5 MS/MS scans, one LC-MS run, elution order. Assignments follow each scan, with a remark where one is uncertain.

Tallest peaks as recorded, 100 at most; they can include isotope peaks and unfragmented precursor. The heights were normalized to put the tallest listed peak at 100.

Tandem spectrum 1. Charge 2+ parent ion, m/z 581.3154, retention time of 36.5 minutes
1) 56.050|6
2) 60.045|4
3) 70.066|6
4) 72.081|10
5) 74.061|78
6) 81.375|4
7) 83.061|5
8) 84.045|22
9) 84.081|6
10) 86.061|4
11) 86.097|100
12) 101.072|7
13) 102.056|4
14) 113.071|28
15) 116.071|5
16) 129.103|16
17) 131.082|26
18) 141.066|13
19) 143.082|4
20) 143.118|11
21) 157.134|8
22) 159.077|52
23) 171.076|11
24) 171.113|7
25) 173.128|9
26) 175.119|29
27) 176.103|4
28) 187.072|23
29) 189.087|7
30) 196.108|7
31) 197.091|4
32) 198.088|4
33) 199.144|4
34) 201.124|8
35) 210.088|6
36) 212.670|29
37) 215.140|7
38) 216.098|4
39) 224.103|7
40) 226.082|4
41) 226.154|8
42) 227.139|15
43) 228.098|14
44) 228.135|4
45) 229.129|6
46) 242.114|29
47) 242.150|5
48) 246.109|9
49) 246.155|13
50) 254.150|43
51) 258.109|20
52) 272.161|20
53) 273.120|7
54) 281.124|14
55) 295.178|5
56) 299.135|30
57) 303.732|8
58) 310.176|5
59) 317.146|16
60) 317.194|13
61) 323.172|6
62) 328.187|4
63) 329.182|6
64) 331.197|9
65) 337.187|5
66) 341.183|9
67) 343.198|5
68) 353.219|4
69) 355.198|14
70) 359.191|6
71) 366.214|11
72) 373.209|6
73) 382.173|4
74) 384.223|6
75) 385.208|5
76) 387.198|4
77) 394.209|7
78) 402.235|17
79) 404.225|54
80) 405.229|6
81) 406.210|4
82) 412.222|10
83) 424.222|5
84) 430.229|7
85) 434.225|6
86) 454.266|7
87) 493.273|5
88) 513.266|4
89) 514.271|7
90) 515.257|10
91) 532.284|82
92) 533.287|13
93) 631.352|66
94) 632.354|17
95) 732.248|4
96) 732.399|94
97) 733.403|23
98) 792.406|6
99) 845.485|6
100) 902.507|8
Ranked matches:
1. ASTGLTVQSAAR, 99%
Precursor error: +1.1 ppm | Neutral mass: 1160.616 Da
Labelled peaks: L/I immonium (86.097) | y7 (732.399) | y5 (532.284) | T immonium (74.061) | y6 (631.352) | y4 (404.225) | b2 (159.077) | internal TGL-H2O (254.150) | b4-H2O (299.135) | b3-H2O (242.114) | y1 (175.119) | a2 (131.082) | y7 M+1 (733.403) | Q-NH3 immonium (84.045) | internal TGL (272.161) | a5 (402.235) | y6 M+1 (632.354) | b4 (317.146) | internal STG-H2O (228.098) | y5 M+1 (533.287) | y2 (246.155) | b2-H2O (141.066) | y3 (317.194) | internal ST-H2O (171.076) | internal GL-CO (143.118) | V immonium (72.081) | y5-NH3 (515.257) | b5-H2O (412.222) | internal STG (246.109) | internal TV-CO (173.128) | internal TV (201.124) | y9 (902.507) | internal LT (215.140) | internal GL (171.113) | Q immonium (101.072) | b5 (430.229) | internal ST (189.087) | y5-H2O (514.271) | internal TGLT (373.209) | y4 M+1 (405.229) | internal STGL (359.191) | y8 (845.485) | internal TVQ (329.182) | y2-NH3 (229.129) | y10-H2O^2 (493.273) | internal QS-H2O (198.088) | S immonium (60.045) | internal AA (143.082) | y4-NH3 (387.198) | internal QS (216.098) | b6-H2O (513.266) | internal VQ (228.135)

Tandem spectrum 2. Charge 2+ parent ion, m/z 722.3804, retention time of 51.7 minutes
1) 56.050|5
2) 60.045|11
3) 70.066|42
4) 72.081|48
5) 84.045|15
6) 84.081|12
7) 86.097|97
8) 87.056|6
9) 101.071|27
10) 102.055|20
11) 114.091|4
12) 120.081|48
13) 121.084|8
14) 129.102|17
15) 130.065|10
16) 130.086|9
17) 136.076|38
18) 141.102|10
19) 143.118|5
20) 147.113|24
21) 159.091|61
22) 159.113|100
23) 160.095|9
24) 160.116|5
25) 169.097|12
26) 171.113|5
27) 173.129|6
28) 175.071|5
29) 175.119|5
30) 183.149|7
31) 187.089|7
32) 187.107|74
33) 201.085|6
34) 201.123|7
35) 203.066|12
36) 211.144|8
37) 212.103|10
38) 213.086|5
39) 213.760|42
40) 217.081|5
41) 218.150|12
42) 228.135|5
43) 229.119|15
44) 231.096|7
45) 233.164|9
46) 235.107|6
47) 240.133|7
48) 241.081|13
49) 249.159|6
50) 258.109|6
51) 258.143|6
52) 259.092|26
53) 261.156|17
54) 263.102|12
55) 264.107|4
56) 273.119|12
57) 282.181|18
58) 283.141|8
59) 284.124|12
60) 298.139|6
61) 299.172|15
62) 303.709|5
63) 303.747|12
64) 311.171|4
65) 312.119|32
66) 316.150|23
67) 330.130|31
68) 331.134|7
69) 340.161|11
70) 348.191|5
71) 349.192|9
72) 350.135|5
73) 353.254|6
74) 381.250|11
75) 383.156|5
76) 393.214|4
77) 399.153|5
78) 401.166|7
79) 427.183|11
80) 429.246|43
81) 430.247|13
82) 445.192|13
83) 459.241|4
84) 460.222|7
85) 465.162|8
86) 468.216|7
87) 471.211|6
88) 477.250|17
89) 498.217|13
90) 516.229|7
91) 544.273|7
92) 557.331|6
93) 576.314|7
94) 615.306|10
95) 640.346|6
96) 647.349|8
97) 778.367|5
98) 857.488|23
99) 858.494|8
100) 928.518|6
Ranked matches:
1. SVEEAAPLAVQMAK, 99%
Precursor error: +1.6 ppm | Source protein: UDP-N-acetylmuramoylalanine--D-glutamate ligase (murD, A0ABM9MP43) | Protein positions: 400-413 | Neutral mass: 1442.746 Da
Labelled peaks: a2 (159.113) | L/I immonium (86.097) | b2 (187.107) | V immonium (72.081) | y8^2 (429.246) | P immonium (70.066) | internal EEA-H2O (312.119) | internal EEA (330.130) | Q immonium (101.071) | internal EE (259.092) | y1 (147.113) | b3 (316.150) | y8 (857.488) | E immonium (102.055) | internal APL (282.181) | y1-H2O (129.102) | y4 (477.250) | E-H2O immonium (84.045) | internal AVQ (299.172) | internal VE (229.119) | internal EE-H2O (241.081) | b4 (445.192) | b5-H2O (498.217) | b2-H2O (169.097) | y2 (218.150) | K-NH3 immonium (84.081) | b4-H2O (427.183) | a1 (60.045) | internal PLAV (381.250) | y3 (349.192) | y1-NH3 (130.086) | y8 M+1 (858.494) | y6 (647.349) | internal PL (211.144) | y4-NH3 (460.222) | y2-NH3 (201.123) | internal EE-CO (231.096) | internal EEA M+1 (331.134) | internal AAP (240.133) | internal EEAA (401.166) | y5 (576.314) | b5 (516.229) | internal PL-CO (183.149) | b3-H2O (298.139) | internal EA (201.085) | internal PLAVQM (640.346) | y9 (928.518) | internal AV (171.113) | internal VQ (228.135) | a2 M+1 (160.116) | internal AV-CO (143.118) | y4-H2O (459.241)

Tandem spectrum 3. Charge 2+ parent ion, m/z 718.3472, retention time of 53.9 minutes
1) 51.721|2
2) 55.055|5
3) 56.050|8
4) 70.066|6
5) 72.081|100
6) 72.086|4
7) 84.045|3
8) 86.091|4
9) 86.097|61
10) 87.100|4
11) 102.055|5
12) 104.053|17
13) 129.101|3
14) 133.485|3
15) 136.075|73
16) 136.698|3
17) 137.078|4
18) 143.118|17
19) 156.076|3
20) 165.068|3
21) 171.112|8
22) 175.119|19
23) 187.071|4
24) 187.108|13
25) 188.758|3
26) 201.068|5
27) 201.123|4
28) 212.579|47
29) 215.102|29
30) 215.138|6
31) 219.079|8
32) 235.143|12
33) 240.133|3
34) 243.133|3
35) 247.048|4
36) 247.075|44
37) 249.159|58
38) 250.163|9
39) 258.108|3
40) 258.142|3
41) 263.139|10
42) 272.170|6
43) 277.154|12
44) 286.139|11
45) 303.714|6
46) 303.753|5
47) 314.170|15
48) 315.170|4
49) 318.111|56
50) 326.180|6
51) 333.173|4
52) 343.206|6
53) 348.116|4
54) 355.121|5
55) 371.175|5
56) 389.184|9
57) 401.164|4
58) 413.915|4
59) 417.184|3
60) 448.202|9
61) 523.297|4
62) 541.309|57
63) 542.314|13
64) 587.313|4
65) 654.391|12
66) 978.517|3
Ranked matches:
1. MDAVDSYIPTPAR, 99%
Precursor error: -1.0 ppm | Source protein: Elongation factor Tu (tuf, A0A3F3H228) | Protein positions: 193-205 | Neutral mass: 1434.680 Da
Labelled peaks: V immonium (72.081) | Y immonium (136.075) | L/I immonium (86.097) | internal YI-CO (249.159) | y5 (541.309) | b3 (318.111) | b2 (247.075) | internal VD (215.102) | y1 (175.119) | internal AV-CO (143.118) | M immonium (104.053) | internal VD-CO (187.108) | y5 M+1 (542.314) | y6 (654.391) | internal YI (277.154) | internal DAV (286.139) | internal YI-CO M+1 (250.163) | a4 (389.184) | internal AV (171.112) | a2 (219.079) | y3 (343.206) | P immonium (70.066) | y3-NH3 (326.180) | internal DA (187.071) | internal DAVD (401.164) | y5-H2O (523.297) | L/I immonium M+1 (87.100) | Y immonium M+1 (137.078) | b4 (417.184)

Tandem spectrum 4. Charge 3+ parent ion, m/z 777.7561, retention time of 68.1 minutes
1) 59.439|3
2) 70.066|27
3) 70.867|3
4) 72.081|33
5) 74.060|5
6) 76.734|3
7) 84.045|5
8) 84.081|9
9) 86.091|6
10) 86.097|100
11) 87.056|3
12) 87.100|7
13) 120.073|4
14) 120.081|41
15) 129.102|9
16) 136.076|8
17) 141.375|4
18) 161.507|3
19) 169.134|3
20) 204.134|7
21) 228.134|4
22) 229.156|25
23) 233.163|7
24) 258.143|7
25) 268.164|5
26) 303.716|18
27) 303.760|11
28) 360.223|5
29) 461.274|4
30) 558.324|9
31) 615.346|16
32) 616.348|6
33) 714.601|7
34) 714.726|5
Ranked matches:
1. SGLSDPNRPIGTFLFLGPTGVGK via the M+1 peak, 90%
Source protein: ATP-binding subunit ClpA (ClpA) (FTRO_0050940, A0A3F3H046) | Protein positions: 536-558 | Neutral mass: 2330.246 Da (M+1 peak)
Labelled peaks: L/I immonium (86.097) | F immonium (120.081) | V immonium (72.081) | P immonium (70.066) | y7 (615.346) | y1-H2O (129.102) | y6 (558.324) | K-NH3 immonium (84.081) | y2 (204.134) | b3 (258.143) | L/I immonium M+1 (87.100) | y7 M+1 (616.348) | internal PIG (268.164) | y1^2 (74.060) | y4 (360.223) | y5 (461.274) | N immonium (87.056)

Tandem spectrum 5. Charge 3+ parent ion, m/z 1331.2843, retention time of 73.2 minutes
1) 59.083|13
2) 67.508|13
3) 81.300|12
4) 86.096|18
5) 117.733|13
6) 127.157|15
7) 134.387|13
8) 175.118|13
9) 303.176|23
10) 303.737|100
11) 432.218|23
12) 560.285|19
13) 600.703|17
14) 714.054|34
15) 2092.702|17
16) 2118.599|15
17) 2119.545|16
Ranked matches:
1. LSDTYGFPVELTEEQAEDAGLSVDMAGYQEALQEQR via the M+2 peak, 60%
Neutral mass: 3990.831 Da (M+2 peak)
Labelled peaks: y2 (303.176) | y3 (432.218) | y4 (560.285) | L/I immonium (86.096) | y1 (175.118)

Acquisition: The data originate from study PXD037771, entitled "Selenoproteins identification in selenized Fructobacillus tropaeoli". The specimen is from Fructobacillus tropaeoli. The study examines how the lactic acid bacterium Fructobacillus tropaeoli CRL 2034 makes selenoproteins. Cells were grown with 0 or 5 ppm selenium, and their cell-free extracts were separated by size-exclusion chromatography with selenium detection by ICP-MS. The main selenium peak was then digested and analysed by shotgun proteomics. Recorded for this sample: strain: CRL 2034; material: cell-free extract; medium: MRSf; time: 24 h growth; extract: size-exclusion chromatography selenium peak fraction, trypsin digest. Enzymatic digestion was performed using trypsin. The instrument was Q Exactive HF, and the fragmentation method was HCD.